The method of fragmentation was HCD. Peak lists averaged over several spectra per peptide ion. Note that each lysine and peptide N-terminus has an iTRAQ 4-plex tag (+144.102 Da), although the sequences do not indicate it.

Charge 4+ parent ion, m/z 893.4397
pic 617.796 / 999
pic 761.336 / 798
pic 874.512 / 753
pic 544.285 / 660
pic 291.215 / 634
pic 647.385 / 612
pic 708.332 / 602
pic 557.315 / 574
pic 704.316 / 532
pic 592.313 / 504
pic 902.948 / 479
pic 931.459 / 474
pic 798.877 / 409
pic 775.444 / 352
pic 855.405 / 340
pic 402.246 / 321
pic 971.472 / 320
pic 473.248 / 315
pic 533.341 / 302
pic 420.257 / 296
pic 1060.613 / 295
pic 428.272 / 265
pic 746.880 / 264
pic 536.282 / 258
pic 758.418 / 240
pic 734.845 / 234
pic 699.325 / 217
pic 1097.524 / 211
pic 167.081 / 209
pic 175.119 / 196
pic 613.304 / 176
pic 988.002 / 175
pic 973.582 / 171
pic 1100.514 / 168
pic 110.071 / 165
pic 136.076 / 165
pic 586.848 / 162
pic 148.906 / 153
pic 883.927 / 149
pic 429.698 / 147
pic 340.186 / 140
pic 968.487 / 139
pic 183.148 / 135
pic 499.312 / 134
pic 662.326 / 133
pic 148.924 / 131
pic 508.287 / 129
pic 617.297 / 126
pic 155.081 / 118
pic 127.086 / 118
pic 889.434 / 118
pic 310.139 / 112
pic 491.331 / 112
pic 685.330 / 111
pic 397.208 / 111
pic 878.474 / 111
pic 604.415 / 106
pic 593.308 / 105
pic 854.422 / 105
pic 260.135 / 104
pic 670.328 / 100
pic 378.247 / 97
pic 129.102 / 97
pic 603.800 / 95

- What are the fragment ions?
  110.071 -> H immonium, 127.086 -> int GP-28, 136.076 -> Y immonium, 155.081 -> int GP, 175.119 -> y1, 260.135 -> b1, 310.139 -> int PPD, 397.208 -> int PDLA, 428.272 -> y3, 508.287 -> a3, 536.282 -> b3, 557.315 -> y4, 592.313 -> y10^2+, 593.308 -> b4, 617.796 -> b9^2+, 699.325 -> b10^2+, 708.332 -> b5, 734.845 -> b11^2+, 746.880 -> y13^2+, 798.877 -> b12^2+, 854.422 -> y15^2+, 855.405 -> b6, 883.927 -> b14^2+, 902.948 -> y16^2+, 931.459 -> y17^2+, 968.487 -> b7, 988.002 -> y18^2+, 1097.524 -> b8

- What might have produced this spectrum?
  DYLGDFIEHYAQLGPSQPPDLAQAQDEPRR [99%]

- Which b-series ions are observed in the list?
  b1, b3, b4, b5, b6, b7, b8, b9, b10, b11, b12 and b14.

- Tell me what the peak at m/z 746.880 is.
  The m/z 746.880 peak is y13^2+, meaning the last 13 residues (PPDLAQAQDEPRR), charge 2+.